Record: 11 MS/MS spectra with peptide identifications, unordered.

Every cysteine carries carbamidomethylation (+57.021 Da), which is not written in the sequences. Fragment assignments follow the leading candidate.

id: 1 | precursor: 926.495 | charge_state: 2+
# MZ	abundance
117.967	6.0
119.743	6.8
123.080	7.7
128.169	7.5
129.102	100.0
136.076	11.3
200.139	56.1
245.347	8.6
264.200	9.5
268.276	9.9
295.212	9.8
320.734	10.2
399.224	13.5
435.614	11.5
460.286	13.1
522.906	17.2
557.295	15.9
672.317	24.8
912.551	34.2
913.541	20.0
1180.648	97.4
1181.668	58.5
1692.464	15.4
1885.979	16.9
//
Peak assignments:
m/z 460.286: y4
m/z 912.551: y8
m/z 1180.648: y11
m/z 200.139: b2
m/z 557.295: b5
m/z 672.317: b6
m/z 295.212: b3-H2O
Sequence: AKLEDDPGNPELILTAR
How sure: 90%
Formula: C80H134N22O28
Monoisotopic mass: 1850.9738 Da

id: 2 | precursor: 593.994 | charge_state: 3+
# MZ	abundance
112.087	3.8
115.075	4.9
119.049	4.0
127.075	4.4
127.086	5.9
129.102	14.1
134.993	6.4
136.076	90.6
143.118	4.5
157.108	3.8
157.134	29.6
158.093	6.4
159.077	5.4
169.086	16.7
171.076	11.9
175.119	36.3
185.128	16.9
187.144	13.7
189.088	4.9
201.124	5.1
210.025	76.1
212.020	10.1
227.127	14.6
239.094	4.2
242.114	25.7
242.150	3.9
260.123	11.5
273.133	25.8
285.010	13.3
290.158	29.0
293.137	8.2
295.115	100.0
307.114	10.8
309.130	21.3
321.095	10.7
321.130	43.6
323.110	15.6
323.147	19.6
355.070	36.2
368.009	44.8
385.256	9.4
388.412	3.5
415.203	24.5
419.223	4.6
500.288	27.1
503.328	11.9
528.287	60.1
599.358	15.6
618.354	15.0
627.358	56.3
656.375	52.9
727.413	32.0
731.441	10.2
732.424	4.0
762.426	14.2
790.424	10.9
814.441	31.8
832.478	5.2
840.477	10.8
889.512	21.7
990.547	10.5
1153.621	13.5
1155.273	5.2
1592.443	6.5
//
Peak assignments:
m/z 175.119: y1
m/z 503.328: y4
m/z 618.354: y5
m/z 731.441: y6
m/z 832.478: y7
m/z 889.512: y8
m/z 990.547: y9
m/z 1153.621: y10
m/z 415.203: b4
m/z 528.287: b5
m/z 627.358: b6
m/z 790.424: b7
m/z 157.108: y1-H2O
m/z 158.093: y1-NH3
m/z 599.358: a6
m/z 762.426: a7
m/z 242.114: internal TGT-H2O
m/z 260.123: internal TGT
m/z 112.087: Imm-R-NH3
m/z 136.076: Imm-Y
Sequence: RGSNLVYTGTLDSLKR
How sure: 99%
Formula: C76H130N24O25
Monoisotopic mass: 1778.9639 Da

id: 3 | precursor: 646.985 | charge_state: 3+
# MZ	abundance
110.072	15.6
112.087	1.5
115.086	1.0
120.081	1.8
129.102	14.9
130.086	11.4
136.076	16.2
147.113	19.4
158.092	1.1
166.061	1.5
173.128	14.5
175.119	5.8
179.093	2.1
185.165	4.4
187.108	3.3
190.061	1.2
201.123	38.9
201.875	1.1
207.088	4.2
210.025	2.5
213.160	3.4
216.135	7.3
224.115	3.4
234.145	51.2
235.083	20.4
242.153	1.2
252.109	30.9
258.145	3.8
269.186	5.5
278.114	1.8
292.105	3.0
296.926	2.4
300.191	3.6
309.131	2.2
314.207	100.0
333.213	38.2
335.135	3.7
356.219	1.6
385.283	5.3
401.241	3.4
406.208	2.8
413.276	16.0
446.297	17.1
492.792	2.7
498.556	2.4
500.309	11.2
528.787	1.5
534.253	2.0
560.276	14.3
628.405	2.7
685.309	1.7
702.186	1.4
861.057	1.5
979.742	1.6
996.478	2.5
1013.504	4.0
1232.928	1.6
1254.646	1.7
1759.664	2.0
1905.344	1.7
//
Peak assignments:
m/z 147.113: y1
m/z 534.253: y5
m/z 1013.504: y9
m/z 1254.646: y11
m/z 252.109: b2
m/z 309.131: b3
m/z 685.309: b7
m/z 129.102: y1-H2O
m/z 130.086: y1-NH3
m/z 258.145: y2-H2O
m/z 996.478: y9-NH3
m/z 235.083: b2-NH3
m/z 292.105: b3-NH3
m/z 224.115: a2
m/z 278.114: internal GGY
m/z 335.135: internal GGYG
m/z 110.072: Imm-H
m/z 112.087: Imm-R-NH3
m/z 136.076: Imm-Y
Sequence: NHGGYGVIQPRPEGNSEK
How sure: 90%
Formula: C82H127N27O28
Monoisotopic mass: 1937.9344 Da

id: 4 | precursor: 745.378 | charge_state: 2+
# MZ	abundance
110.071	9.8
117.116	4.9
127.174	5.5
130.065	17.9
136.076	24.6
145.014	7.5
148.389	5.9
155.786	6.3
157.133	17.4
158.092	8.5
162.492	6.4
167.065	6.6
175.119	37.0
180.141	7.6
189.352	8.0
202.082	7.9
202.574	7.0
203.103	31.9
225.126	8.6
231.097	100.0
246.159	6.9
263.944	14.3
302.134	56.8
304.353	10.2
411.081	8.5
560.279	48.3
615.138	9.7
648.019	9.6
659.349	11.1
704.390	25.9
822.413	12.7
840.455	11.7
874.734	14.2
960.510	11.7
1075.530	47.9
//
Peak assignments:
m/z 175.119: y1
m/z 704.390: y6
m/z 960.510: y8
m/z 1075.530: y9
m/z 231.097: b2
m/z 302.134: b3
m/z 158.092: y1-NH3
m/z 203.103: a2
Sequence: TEAIDQQSVTIER
How sure: 99%
Formula: C61H104N18O25
Monoisotopic mass: 1488.7420 Da
Protein match: Transcriptional regulator, BadM/Rrf2 family (Synpcc7942_1465, Q31N74)

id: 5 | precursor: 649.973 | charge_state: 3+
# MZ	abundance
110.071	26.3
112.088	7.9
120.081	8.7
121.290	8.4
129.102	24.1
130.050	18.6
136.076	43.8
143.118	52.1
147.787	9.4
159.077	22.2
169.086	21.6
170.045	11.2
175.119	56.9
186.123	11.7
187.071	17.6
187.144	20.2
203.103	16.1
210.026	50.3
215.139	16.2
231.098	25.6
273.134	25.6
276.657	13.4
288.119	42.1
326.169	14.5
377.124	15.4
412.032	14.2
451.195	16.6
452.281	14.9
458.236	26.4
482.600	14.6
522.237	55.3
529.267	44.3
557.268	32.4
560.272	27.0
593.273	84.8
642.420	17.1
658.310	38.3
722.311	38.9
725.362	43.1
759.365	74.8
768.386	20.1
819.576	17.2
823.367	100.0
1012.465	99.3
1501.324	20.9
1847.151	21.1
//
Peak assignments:
m/z 175.119: y1
m/z 451.195: y3
m/z 522.237: y4
m/z 593.273: y5
m/z 722.311: y6
m/z 823.367: y7
m/z 557.268: b5
m/z 725.362: b7
m/z 1012.465: b10
m/z 458.236: y4-CH4SO
m/z 759.365: y7-CH4SO
m/z 143.118: a2
m/z 159.077: internal TG
m/z 187.071: internal GE
m/z 187.144: internal LT-CO
m/z 203.103: internal TE-CO
m/z 215.139: internal LT
m/z 231.098: internal TE
m/z 288.119: internal TGE
m/z 112.088: Imm-R-NH3
Sequence: LGDRDPATGELTEAAM[Oxidation]ER
How sure: 99%
Formula: C78H130N24O32S
Monoisotopic mass: 1946.9004 Da

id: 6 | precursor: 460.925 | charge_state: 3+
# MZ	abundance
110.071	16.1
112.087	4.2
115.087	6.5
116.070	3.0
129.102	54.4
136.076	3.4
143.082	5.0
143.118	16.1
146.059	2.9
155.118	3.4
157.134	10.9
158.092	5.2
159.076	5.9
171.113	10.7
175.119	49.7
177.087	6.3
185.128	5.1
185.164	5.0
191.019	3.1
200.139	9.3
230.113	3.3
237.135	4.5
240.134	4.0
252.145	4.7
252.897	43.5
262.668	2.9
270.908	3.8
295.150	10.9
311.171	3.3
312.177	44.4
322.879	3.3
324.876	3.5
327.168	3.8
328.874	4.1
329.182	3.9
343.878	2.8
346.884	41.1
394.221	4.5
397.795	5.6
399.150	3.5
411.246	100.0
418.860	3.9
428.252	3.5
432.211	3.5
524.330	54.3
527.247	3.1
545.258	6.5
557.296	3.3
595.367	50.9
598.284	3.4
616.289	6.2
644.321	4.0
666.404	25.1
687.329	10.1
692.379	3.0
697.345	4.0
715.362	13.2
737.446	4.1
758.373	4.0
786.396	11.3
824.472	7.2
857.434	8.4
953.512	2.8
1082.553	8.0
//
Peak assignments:
m/z 175.119: y1
m/z 312.177: y2
m/z 411.246: y3
m/z 524.330: y4
m/z 262.668: y4++
m/z 595.367: y5
m/z 666.404: y6
m/z 737.446: y7
m/z 824.472: y8
m/z 953.512: y9
m/z 1082.553: y10
m/z 171.113: b2
m/z 428.252: b4
m/z 557.296: b5
m/z 644.321: b6
m/z 715.362: b7
m/z 786.396: b8
m/z 857.434: b9
m/z 158.092: y1-NH3
m/z 295.150: y2-NH3
m/z 394.221: y3-NH3
m/z 697.345: b7-H2O
m/z 143.118: a2
m/z 115.087: internal AA-CO
m/z 143.082: internal AA
m/z 157.134: internal AI-CO
m/z 159.076: internal SA
m/z 185.128: internal AI
m/z 200.139: internal AK
m/z 230.113: internal SAA
m/z 237.135: internal VH
m/z 311.171: internal AKE-H2O
m/z 329.182: internal AKE
m/z 110.071: Imm-H
m/z 112.087: Imm-R-NH3
Sequence: VAKEESAAAIVHR
How sure: 99%
Formula: C59H101N19O19
Monoisotopic mass: 1379.7521 Da
Protein match: Large ribosomal subunit protein uL4 (rplD, Q31L08)

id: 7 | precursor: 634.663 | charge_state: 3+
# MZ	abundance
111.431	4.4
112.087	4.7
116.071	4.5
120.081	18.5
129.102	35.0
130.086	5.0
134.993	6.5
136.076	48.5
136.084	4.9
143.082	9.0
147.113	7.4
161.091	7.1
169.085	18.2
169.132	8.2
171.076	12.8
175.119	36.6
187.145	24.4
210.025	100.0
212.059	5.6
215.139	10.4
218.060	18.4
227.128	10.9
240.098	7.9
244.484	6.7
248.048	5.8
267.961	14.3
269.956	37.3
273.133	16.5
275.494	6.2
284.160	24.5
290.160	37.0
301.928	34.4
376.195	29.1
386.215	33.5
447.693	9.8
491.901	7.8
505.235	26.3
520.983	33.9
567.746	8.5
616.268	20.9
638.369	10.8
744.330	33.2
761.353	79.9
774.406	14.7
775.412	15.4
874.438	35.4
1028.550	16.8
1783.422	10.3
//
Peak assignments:
m/z 175.119: y1
m/z 376.195: y3
m/z 505.235: y4
m/z 761.353: y6
m/z 874.438: y7
m/z 638.369: b6
m/z 1028.550: b10
m/z 616.268: y5-NH3
m/z 744.330: y6-NH3
m/z 112.087: Imm-R-NH3
m/z 120.081: Imm-F
Sequence: KPAPPFTTSTLQQESNR
How sure: 90%
Formula: C82H132N24O28
Monoisotopic mass: 1900.9643 Da
Protein match: DNA topoisomerase 1 (topA, P34185)

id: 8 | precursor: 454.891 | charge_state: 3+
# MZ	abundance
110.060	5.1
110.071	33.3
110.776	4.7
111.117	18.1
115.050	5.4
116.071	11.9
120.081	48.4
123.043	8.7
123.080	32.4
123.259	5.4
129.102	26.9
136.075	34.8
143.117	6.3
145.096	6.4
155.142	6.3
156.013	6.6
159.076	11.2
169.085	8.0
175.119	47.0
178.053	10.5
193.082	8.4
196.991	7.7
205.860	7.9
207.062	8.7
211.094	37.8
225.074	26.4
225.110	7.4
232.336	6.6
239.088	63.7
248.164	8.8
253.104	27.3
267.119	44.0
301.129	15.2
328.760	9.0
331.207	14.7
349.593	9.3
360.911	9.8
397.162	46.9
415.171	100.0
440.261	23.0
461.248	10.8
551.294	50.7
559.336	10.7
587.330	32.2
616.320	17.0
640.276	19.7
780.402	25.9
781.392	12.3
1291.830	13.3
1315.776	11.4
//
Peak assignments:
m/z 175.119: y1
m/z 331.207: y3
m/z 551.294: y5
m/z 780.402: y8
m/z 301.129: b2
m/z 415.171: b3
m/z 640.276: b6
m/z 397.162: b3-H2O
m/z 110.071: Imm-H
m/z 136.075: Imm-Y
Sequence: HYNPAGATGYGVR
How sure: 99%
Formula: C60H87N19O18
Monoisotopic mass: 1361.6476 Da

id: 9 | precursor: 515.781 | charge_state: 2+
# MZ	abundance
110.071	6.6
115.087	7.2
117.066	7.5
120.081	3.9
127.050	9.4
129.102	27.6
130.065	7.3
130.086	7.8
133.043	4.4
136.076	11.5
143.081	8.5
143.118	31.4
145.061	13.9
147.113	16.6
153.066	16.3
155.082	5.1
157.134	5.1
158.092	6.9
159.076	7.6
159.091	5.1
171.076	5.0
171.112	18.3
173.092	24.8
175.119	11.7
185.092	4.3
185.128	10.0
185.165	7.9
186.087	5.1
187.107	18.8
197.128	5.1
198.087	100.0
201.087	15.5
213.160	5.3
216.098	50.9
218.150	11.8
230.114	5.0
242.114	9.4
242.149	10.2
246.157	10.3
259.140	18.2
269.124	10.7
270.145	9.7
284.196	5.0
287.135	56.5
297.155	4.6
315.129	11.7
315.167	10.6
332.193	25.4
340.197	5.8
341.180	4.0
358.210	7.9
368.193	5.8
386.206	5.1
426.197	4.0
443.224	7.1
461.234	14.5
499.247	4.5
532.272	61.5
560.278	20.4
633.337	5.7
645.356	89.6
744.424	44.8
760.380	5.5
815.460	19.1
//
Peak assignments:
m/z 147.113: y1
m/z 218.150: y2
m/z 332.193: y3
m/z 461.234: y4
m/z 532.272: y5
m/z 645.356: y6
m/z 744.424: y7
m/z 815.460: y8
m/z 145.061: b2
m/z 216.098: b3
m/z 287.135: b4
m/z 386.206: b5
m/z 129.102: y1-H2O
m/z 130.086: y1-NH3
m/z 315.167: y3-NH3
m/z 443.224: y4-H2O
m/z 127.050: b2-H2O
m/z 198.087: b3-H2O
m/z 269.124: b4-H2O
m/z 368.193: b5-H2O
m/z 117.066: a2
m/z 259.140: a4
m/z 358.210: a5
m/z 115.087: internal AA-CO
m/z 143.081: internal AA
m/z 143.118: internal AV-CO
m/z 157.134: internal LA-CO
m/z 158.092: internal NA-CO
m/z 159.076: internal SA
m/z 171.112: internal AV
m/z 173.092: internal AE-CO
m/z 185.128: internal LA
m/z 185.165: internal VL-CO
m/z 186.087: internal NA
m/z 201.087: internal AE
m/z 213.160: internal VL
m/z 230.114: internal SAA
m/z 242.149: internal AAV
m/z 284.196: internal AVL
m/z 315.129: internal AEN
Sequence: GSAAVLAENAK
How sure: 99%
Formula: C43H75N13O16
Monoisotopic mass: 1029.5455 Da
Protein match: Band 7 protein (SEA0026, Q54705)

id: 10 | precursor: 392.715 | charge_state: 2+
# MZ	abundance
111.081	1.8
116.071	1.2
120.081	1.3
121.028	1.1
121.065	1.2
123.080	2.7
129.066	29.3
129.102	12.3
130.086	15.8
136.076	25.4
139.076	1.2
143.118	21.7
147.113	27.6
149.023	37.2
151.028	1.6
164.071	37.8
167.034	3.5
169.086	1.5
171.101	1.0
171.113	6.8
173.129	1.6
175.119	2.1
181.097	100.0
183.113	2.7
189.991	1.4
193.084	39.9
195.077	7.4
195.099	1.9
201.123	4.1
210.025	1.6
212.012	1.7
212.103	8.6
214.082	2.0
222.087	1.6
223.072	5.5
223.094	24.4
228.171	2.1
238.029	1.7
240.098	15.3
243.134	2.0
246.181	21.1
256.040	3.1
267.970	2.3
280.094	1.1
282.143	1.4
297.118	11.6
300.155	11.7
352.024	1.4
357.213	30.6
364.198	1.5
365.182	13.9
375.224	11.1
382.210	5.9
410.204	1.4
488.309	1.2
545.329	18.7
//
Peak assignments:
m/z 147.113: y1
m/z 246.181: y2
m/z 375.224: y3
m/z 488.309: y4
m/z 545.329: y5
m/z 240.098: b2
m/z 297.118: b3
m/z 410.204: b4
m/z 129.102: y1-H2O
m/z 130.086: y1-NH3
m/z 228.171: y2-H2O
m/z 357.213: y3-H2O
m/z 222.087: b2-H2O
m/z 223.072: b2-NH3
m/z 280.094: b3-NH3
m/z 212.103: a2
m/z 382.210: a4
m/z 282.143: internal GIE-H2O
m/z 300.155: internal GIE
Sequence: [Gln->pyro-Glu]-QQGIEVK
How sure: 99%
Formula: C34H57N9O12
Monoisotopic mass: 783.4127 Da

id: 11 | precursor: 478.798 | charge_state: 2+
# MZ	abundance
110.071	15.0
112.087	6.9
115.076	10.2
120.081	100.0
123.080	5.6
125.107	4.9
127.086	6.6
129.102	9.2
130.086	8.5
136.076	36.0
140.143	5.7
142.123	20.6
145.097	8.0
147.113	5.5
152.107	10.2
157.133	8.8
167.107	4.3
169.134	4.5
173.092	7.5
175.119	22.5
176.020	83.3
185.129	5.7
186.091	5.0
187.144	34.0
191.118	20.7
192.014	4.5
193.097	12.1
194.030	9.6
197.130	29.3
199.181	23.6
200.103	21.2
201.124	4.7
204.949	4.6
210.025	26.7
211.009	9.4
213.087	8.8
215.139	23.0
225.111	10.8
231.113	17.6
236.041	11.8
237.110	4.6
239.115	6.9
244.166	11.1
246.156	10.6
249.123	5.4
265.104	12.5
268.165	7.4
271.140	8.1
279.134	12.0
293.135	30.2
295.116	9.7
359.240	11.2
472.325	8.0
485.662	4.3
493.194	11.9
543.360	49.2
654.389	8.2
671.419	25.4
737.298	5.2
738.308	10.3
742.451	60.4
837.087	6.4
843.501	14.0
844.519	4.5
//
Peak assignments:
m/z 175.119: y1
m/z 246.156: y2
m/z 359.240: y3
m/z 472.325: y4
m/z 543.360: y5
m/z 671.419: y6
m/z 742.451: y7
m/z 843.501: y8
m/z 215.139: b2
m/z 654.389: y6-NH3
m/z 197.130: b2-H2O
m/z 268.165: b3-H2O
m/z 187.144: a2
m/z 271.140: internal AQA
m/z 112.087: Imm-R-NH3
Sequence: LTAQAIIAR
How sure: 99%
Formula: C42H77N13O12
Monoisotopic mass: 955.5815 Da

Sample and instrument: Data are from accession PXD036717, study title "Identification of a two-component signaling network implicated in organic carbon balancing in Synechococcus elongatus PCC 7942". The sample under study is from Synechococcus elongatus PCC 7942 = FACHB-805. The digestion used trypsin. Recorded on Q Exactive. The peak lists were processed by MaxQuant, which moves fragments of known charge to their 1+ m/z.